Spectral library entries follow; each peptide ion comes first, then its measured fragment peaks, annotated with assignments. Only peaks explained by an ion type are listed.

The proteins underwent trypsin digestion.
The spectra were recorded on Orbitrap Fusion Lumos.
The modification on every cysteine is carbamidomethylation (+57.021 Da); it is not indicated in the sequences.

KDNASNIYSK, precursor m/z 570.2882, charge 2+
101.107;8 = a_1, 129.102;100 = y_1-H2O, 130.086;14 = y_1-NH3, 136.075;47 = imm. Y, 147.113;30 = y_1, 216.134;16 = a_2
226.119;13 = b_2-H2O, 227.101;9 = b_2-NH3, 234.144;56 = y_2, 244.130;17 = b_2, 397.206;41 = y_3, 510.285;11 = y_4
630.291;29 = b_6, 711.369;25 = y_6, 726.353;17 = b_7-NH3, 743.377;36 = b_7, 896.457;48 = y_8, 906.441;30 = b_8
1011.475;57 = y_9
Conf.: 99%